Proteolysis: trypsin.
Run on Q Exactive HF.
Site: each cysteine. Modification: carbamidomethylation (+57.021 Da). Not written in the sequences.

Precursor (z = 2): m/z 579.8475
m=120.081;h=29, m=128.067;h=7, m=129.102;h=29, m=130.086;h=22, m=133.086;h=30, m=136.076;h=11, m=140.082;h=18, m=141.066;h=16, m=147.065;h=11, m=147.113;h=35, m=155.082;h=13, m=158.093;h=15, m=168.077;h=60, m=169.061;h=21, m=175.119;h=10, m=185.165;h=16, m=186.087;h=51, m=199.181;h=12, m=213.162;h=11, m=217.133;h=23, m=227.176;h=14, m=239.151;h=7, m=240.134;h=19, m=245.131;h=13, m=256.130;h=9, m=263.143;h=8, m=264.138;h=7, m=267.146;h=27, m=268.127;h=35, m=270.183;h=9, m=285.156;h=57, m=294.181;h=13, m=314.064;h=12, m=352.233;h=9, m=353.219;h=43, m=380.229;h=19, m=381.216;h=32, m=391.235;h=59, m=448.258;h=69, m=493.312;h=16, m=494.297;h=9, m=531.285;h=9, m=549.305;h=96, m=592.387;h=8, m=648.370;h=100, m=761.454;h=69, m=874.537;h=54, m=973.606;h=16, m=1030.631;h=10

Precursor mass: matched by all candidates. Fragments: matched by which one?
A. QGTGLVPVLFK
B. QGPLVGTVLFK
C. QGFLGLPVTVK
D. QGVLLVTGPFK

Selected: D, QGVLLVTGPFK. Tally of matched b and y ions: 5 for A, 5 for B, 4 for C and 12 for D.

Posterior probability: 99%
Fragment matches:
m/z 120.081: Imm-F
m/z 129.102: y1-H2O
m/z 130.086: y1-NH3
m/z 147.113: y1
m/z 155.082: int. GP
m/z 158.093: a2
m/z 168.077: b2-H2O
m/z 169.061: b2-NH3
m/z 185.165: int. VL-CO
m/z 186.087: b2
m/z 199.181: int. LL-CO
m/z 213.162: int. VL
m/z 217.133: int. PF-CO
m/z 227.176: int. LL
m/z 245.131: int. PF
m/z 256.130: int. TGP
m/z 267.146: b3-H2O
m/z 268.127: b3-NH3
m/z 270.183: int. GVL
m/z 285.156: b3
m/z 294.181: y2
m/z 380.229: b4-H2O
m/z 381.216: b4-NH3
m/z 391.235: y3
m/z 448.258: y4
m/z 493.312: b5-H2O
m/z 494.297: b5-NH3
m/z 531.285: y5-H2O
m/z 549.305: y5
m/z 592.387: b6-H2O
m/z 648.370: y6
m/z 761.454: y7
m/z 874.537: y8
m/z 973.606: y9
m/z 1030.631: y10